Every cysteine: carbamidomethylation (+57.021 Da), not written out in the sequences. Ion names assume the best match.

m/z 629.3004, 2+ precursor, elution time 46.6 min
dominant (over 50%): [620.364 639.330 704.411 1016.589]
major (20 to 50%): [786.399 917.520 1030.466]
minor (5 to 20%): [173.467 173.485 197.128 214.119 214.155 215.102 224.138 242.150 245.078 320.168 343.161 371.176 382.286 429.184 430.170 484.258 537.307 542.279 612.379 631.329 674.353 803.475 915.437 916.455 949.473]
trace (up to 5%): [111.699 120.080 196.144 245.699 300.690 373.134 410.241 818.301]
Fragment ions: 542.279 [y4]; 639.330 [y5]; 320.168 [y5^2]; 786.399 [y6]; 915.437 [y7]; 1030.466 [y8]; 343.161 [b4]; 371.176 [PLC internal]; 484.258 [PLCI internal]; 120.080 [Imm-F]
Candidate: AGVDEFPLCIH [very high]
Mods: only the fixed ones; Theoretical neutral mass: 1256.5860 Da; Mass error: +0.2 ppm; Intensity explained: 30%; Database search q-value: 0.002; Species: Schizosaccharomyces japonicus; Measured neutral mass: 1256.586 Da; Order not shown by the fragments: A1-V3, L8-H11

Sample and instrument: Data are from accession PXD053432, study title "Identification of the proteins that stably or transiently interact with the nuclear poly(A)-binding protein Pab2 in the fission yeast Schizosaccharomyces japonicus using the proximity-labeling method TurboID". Source species: Schizosaccharomyces japonicus. The study asks which proteins stably or transiently associate with the nuclear poly(A)-binding protein Pab2 in fission yeast Schizosaccharomyces japonicus, as part of work on Pab2's role in centromeric heterochromatin. Biotinylated proteins from a strain expressing Pab2-TurboID were compared with those from the untagged parental strain. Recorded for this sample: material: vegetative cells; genotype: Pab2-TurboID fusion; treatment: bait: Pab2-TurboID proximity labeling; extract: streptavidin enrichment of biotinylated proteins. The peptides result from digestion with trypsin. Acquired on Orbitrap Fusion with HCD.